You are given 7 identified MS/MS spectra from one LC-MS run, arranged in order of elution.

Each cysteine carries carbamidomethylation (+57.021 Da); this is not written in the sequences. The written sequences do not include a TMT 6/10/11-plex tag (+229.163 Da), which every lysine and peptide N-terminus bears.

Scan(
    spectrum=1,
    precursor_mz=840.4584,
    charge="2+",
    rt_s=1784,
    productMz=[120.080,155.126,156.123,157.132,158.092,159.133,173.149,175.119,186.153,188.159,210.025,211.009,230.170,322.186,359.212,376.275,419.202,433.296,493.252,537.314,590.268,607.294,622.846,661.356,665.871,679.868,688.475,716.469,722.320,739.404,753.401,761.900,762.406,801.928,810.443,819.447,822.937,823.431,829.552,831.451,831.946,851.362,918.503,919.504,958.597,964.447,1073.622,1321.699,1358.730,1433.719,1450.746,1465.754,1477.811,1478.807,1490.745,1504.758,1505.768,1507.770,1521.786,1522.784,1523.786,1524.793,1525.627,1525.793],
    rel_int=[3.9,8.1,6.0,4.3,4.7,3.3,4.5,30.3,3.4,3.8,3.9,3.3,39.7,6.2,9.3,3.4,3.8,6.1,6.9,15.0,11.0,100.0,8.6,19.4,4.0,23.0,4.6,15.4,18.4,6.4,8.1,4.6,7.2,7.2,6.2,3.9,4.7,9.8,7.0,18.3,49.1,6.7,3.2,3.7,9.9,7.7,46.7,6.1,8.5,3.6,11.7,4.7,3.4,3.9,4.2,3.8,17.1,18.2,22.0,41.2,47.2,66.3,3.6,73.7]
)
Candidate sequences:
  EKIEDNGNFR - near certain, 99%
Fragment matches: 120.080 (imm. F) | 158.092 (y1-NH3) | 175.119 (y1) | 230.170 (whole tag) | 322.186 (y2) | 359.212 (b1) | 419.202 (y3-NH3) | 493.252 (y4) | 537.314 (b5^2) | 590.268 (y5-NH3) | 607.294 (y5) | 622.846 (b7^2) | 661.356 (y9^2) | 679.868 (b8^2) | 688.475 (a2) | 716.469 (b2) | 722.320 (y6) | 753.401 (b9^2) | 829.552 (b3) | 831.451 (precursor-H2O^2) | 831.946 (precursor-NH3^2) | 851.362 (y7) | 958.597 (b4) | 964.447 (y8) | 1073.622 (b5) | 1321.699 (y9) | 1358.730 (b8)

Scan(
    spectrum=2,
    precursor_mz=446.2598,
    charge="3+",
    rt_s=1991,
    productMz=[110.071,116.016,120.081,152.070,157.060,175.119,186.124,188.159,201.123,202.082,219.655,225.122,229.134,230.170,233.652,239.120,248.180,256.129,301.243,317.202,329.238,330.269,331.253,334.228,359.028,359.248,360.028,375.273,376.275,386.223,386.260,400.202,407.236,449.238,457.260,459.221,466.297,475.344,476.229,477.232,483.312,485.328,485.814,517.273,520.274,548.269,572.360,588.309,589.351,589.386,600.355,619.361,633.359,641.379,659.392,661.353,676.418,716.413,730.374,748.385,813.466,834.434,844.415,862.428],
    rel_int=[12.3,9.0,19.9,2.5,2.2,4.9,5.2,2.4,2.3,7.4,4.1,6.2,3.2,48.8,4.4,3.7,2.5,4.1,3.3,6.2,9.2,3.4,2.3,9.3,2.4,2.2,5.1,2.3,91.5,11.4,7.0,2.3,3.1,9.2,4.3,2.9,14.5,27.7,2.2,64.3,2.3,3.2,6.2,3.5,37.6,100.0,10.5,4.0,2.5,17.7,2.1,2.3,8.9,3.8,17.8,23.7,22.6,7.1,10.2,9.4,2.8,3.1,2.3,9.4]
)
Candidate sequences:
  SCALSNVK - near certain, 99%
Fragment matches: 201.123 (int(LS)) | 202.082 (int(SN)) | 230.170 (whole tag) | 317.202 (b1) | 359.248 (y1-NH3) | 376.275 (y1) | 449.238 (a2) | 459.221 (b2-H2O) | 475.344 (y2) | 477.232 (b2) | 520.274 (a3) | 548.269 (b3) | 572.360 (y3-NH3) | 589.386 (y3) | 633.359 (a4) | 659.392 (y4-NH3) | 661.353 (b4) | 676.418 (y4) | 730.374 (b5-H2O) | 748.385 (b5) | 834.434 (a6) | 844.415 (b6-H2O) | 862.428 (b6)

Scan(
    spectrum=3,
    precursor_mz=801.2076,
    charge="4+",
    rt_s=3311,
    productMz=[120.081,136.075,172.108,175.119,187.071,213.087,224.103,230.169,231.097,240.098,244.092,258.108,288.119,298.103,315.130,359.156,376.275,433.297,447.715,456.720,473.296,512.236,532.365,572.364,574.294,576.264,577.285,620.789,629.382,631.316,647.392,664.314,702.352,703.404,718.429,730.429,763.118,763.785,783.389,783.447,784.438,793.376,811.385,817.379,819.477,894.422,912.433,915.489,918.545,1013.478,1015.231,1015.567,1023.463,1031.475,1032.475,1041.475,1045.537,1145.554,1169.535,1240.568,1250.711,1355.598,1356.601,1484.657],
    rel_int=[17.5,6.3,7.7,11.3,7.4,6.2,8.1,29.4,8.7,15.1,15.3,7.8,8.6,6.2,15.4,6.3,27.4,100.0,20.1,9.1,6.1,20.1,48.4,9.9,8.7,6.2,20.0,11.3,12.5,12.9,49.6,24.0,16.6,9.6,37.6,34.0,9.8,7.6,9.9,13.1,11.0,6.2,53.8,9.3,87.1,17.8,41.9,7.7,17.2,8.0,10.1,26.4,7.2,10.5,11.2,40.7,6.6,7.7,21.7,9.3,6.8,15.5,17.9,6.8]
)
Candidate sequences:
  ATAVMPDGQFKDISLSEYKGK - very likely, 90%
Fragment matches: 120.081 (imm. F) | 136.075 (imm. Y) | 230.169 (whole tag) | 376.275 (y1) | 433.297 (y2) | 473.296 (b3) | 572.364 (b4) | 703.404 (b5) | 763.118 (y14^3) | 915.489 (b7)
Likely also present: MTDSFTEQADQVTADVGK (3+), giving 532.365 (y3) | 577.285 (b3) | 647.392 (y4) | 718.429 (y5) | 811.385 (b5) | 819.477 (y6) | 912.433 (b6) | 918.545 (y7) | 1041.475 (b7) | 1169.535 (b8) | 1355.598 (b10)

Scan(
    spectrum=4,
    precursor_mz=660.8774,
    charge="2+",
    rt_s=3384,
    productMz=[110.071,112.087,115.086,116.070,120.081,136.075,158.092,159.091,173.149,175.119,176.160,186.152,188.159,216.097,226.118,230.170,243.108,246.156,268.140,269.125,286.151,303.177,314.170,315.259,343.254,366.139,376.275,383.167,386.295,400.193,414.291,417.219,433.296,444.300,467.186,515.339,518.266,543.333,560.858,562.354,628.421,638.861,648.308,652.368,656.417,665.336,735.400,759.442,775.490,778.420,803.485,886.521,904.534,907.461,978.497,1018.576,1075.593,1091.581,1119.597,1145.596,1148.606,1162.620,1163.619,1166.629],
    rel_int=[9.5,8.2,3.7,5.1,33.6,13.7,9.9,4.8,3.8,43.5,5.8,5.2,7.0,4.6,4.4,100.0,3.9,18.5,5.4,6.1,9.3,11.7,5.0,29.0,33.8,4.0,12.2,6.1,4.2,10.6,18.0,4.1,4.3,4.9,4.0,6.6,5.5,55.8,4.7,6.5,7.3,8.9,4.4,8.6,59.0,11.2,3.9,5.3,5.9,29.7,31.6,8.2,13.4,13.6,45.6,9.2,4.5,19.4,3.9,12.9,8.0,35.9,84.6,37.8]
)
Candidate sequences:
  LAELFTNQR - near certain, 99%
Fragment matches: 112.087 (imm. R-NH3) | 120.081 (imm. F) | 158.092 (y1-NH3) | 175.119 (y1) | 216.097 (int(TN)) | 230.170 (whole tag) | 243.108 (int(NQ)) | 286.151 (y2-NH3) | 303.177 (y2) | 314.170 (int(AEL)) | 315.259 (a1) | 343.254 (b1) | 386.295 (a2) | 400.193 (y3-NH3) | 414.291 (b2) | 417.219 (y3) | 515.339 (a3) | 518.266 (y4) | 543.333 (b3) | 628.421 (a4) | 648.308 (y5-NH3) | 652.368 (precursor-NH3^2) | 656.417 (b4) | 665.336 (y5) | 775.490 (a5) | 778.420 (y6) | 803.485 (b5) | 886.521 (b6-H2O) | 904.534 (b6) | 907.461 (y7) | 978.497 (y8) | 1018.576 (b7)

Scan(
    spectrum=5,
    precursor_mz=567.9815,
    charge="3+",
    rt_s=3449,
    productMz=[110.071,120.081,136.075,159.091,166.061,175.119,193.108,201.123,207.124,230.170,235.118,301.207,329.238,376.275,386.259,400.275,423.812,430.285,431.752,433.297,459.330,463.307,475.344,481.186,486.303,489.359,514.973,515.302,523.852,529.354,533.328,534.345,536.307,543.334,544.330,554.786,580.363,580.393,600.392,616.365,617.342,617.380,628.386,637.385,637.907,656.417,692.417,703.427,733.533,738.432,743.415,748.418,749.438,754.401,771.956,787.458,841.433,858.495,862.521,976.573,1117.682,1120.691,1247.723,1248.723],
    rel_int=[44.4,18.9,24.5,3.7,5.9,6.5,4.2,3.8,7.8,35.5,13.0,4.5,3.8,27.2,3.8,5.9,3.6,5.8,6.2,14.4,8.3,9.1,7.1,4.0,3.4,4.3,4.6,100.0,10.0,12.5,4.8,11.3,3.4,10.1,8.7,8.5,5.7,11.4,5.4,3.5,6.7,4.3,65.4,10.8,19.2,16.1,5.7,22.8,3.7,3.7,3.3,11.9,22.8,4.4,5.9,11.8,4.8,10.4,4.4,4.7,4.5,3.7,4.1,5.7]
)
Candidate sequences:
  VGFTNISHMLTPR - near certain, 98%
Fragment matches: 110.071 (imm. H) | 120.081 (imm. F) | 175.119 (y1) | 230.170 (whole tag) | 329.238 (b1) | 386.259 (b2) | 486.303 (y4) | 533.328 (b3) | 616.365 (b4-H2O) | 617.342 (y5) | 748.418 (b5) | 754.401 (y6) | 841.433 (y7)
Likely also present: TVVYGITTGFGK (3+), giving 376.275 (y1) | 430.285 (b2) | 433.297 (y2) | 529.354 (b3) | 580.363 (y3) | 637.385 (y4) | 692.417 (b4) | 738.432 (y5) | 749.438 (b5) | 862.521 (b6)

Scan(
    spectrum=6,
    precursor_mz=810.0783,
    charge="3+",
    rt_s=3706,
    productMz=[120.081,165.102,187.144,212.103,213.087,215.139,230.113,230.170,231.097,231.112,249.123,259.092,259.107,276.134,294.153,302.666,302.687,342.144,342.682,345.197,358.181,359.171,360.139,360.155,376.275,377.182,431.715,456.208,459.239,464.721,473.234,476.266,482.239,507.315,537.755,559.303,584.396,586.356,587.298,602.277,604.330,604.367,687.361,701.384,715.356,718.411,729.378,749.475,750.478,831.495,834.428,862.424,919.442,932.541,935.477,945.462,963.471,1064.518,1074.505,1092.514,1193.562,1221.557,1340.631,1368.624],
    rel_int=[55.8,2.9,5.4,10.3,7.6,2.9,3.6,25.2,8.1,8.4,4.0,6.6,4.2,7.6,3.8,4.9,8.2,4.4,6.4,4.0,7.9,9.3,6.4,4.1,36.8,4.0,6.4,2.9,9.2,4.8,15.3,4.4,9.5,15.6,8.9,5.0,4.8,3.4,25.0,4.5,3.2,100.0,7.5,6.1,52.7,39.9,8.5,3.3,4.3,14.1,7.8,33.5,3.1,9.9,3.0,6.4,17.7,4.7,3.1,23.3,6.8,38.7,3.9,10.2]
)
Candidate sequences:
  DGGQQFTEEFQTLNPMK - near certain, 99%
Fragment matches: 120.081 (imm. F) | 187.144 (int(TL-CO)) | 212.103 (int(NP)) | 213.087 (int(TE-H2O)) | 215.139 (int(TL)) | 230.113 (int(QT)) | 230.170 (whole tag) | 231.097 (int(TE)) | 231.112 (int(FT-H2O)) | 249.123 (int(FT)) | 259.092 (int(EE)) | 276.134 (int(QF)) | 302.687 (y3^2) | 345.197 (b1) | 359.171 (int(QFT-H2O)) | 360.139 (int(TEE)) | 376.275 (y1) | 377.182 (int(QFT)) | 459.239 (b3) | 507.315 (y2) | 559.303 (a4) | 586.356 (y3-H2O) | 587.298 (b4) | 604.367 (y3) | 687.361 (a5) | 701.384 (y4-NH3) | 715.356 (b5) | 718.411 (y4) | 831.495 (y5) | 834.428 (a6) | 862.424 (b6) | 932.541 (y6) | 935.477 (a7) | 945.462 (b7-H2O) | 963.471 (b7) | 1064.518 (a8) | 1074.505 (b8-H2O) | 1092.514 (b8) | 1193.562 (a9) | 1221.557 (b9) | 1340.631 (a10) | 1368.624 (b10)

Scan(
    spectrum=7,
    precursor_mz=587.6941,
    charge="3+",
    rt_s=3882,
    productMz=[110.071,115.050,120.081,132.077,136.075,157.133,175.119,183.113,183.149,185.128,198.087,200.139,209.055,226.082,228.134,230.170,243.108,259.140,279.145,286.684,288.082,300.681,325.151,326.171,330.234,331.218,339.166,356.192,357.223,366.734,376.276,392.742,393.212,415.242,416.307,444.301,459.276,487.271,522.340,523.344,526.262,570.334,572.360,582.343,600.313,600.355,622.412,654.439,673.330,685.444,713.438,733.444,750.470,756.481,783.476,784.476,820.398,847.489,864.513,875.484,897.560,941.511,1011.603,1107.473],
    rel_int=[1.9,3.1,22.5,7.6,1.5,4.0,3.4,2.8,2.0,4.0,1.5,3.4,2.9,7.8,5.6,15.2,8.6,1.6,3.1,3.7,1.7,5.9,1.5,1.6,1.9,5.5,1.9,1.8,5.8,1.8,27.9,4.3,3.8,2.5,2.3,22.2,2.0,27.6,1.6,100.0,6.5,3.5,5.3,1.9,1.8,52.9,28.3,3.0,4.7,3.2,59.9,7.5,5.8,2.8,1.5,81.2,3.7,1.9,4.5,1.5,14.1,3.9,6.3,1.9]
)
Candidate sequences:
  QEILAINQVFK - near certain, 99%
Fragment matches: 120.081 (imm. F) | 157.133 (int(LA-CO)) | 185.128 (int(LA)) | 200.139 (int(IN-CO)) | 228.134 (int(IN)) | 230.170 (whole tag) | 243.108 (int(NQ)) | 330.234 (a1) | 356.192 (int(INQ)) | 376.276 (y1) | 459.276 (a2) | 487.271 (b2) | 523.344 (y2) | 572.360 (a3) | 582.343 (b3-H2O) | 600.355 (b3) | 622.412 (y3) | 685.444 (a4) | 713.438 (b4) | 733.444 (y4-NH3) | 750.470 (y4) | 756.481 (a5) | 784.476 (b5) | 847.489 (y5-NH3) | 864.513 (y5) | 897.560 (b6) | 1011.603 (b7)
Likely also present: TIPIDGDFFSYTR (3+), giving 175.119 (y1) | 444.301 (b2) | 526.262 (y4) | 654.439 (b4) | 673.330 (y5) | 820.398 (y6) | 941.511 (b7) | 1107.473 (y9)

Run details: The analysed material came from Mus musculus. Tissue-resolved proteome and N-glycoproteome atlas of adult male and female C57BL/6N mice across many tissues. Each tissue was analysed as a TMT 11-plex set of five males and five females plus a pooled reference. Experimental condition: strain: C57BL/6N; sex: male and female mixed in TMT set. Proteins were cut into peptides with trypsin. Note that the data were acquired on Orbitrap Exploris 240 with HCD fragmentation.